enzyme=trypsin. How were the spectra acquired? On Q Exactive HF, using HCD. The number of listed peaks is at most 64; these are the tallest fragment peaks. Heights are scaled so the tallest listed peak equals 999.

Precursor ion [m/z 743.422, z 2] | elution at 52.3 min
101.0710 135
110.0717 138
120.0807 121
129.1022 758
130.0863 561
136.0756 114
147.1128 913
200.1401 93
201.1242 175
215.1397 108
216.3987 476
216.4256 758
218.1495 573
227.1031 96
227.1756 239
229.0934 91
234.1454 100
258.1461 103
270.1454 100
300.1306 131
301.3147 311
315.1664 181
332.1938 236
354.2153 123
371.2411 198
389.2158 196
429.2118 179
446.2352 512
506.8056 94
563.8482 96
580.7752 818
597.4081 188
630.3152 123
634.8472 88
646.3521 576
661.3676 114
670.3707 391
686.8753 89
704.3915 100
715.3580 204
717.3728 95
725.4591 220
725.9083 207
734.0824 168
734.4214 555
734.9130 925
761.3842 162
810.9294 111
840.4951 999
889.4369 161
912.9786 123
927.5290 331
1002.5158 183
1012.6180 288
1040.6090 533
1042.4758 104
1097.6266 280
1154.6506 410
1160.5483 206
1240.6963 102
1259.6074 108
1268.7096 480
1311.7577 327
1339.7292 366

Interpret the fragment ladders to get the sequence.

At charge 2+, a precursor m/z of 743.422 gives a neutral mass of 1484.829 Da.

The y ladder begins at 19.018 (water plus a proton) and is read from the C-terminus:
y1 147.1128: +128.0950 = K
y2 218.1495: +71.0367 = A
y3 332.1938: +114.0443 = N
y4 389.2158: +57.0220 = G
y5 446.2352: +57.0194 = G
y7 646.3521: +200.1169 = tentatively L/I + S, or T + V, order unknown
y8 761.3842: +115.0321 = D
y9 889.4369: +128.0527 = Q
y10 1002.5158: +113.0789 = L/I
From: last y ion; to: whole peptide (MH+); difference: 483.32 = an open gap

b series (read from the N-terminus; start 1.007, a proton):
b2 215.1397: +214.1324 = tentatively L/I + T, order unknown
b3 371.2411: +156.1014 = R
b5 597.4081: +226.1670 = maybe L/I + L/I
b6 725.4591: +128.0510 = Q
b7 840.4951: +115.0360 = D
b8 927.5290: +87.0339 = S
b9 1040.6090: +113.0800 = L/I
b10 1097.6266: +57.0176 = G
b11 1154.6506: +57.0240 = G
b12 1268.7096: +114.0590 = N
b13 1339.7292: +71.0196 = A
MH+ minus water minus the last b ion: 128.10 = K

From b 371.2411, y 1002.5158 and the neutral mass: 113.09 = L/I

Sequence with mass gaps: (214.1324 Da)RLLQDSLGGNAK. Mass does not tell L from I, so L stands for either.

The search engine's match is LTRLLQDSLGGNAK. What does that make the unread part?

214.1324 = LT (calculated 214.132)
Its calculated mass is 1484.831 Da, and the precursor gives 1484.829.

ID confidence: very high
Fragment annotation: {"101.0710": "imm. Q", "129.1022": "y(1)-H2O", "130.0863": "y(1)-NH3", "147.1128": "y(1)", "200.1401": "y(2)-H2O", "201.1242": "y(2)-NH3", "215.1397": "b(2)", "218.1495": "y(2)", "227.1756": "internal LL", "229.0934": "internal GGN", "258.1461": "internal SLG", "300.1306": "internal GGNA", "315.1664": "y(3)-NH3", "332.1938": "y(3)", "354.2153": "b(3)-NH3", "371.2411": "b(3)", "389.2158": "y(4)", "429.2118": "y(5)-NH3", "446.2352": "y(5)", "597.4081": "b(5)", "634.8472": "b(12)^2", "646.3521": "y(7)", "661.3676": "b(13)-H2O^2", "670.3707": "b(13)^2", "686.8753": "y(13)^2", "725.4591": "b(6)", "734.4214": "precursor-H2O^2", "734.9130": "precursor-NH3^2", "761.3842": "y(8)", "840.4951": "b(7)", "889.4369": "y(9)", "927.5290": "b(8)", "1002.5158": "y(10)", "1012.6180": "a(9)", "1040.6090": "b(9)", "1097.6266": "b(10)", "1154.6506": "b(11)", "1240.6963": "a(12)", "1268.7096": "b(12)", "1339.7292": "b(13)"}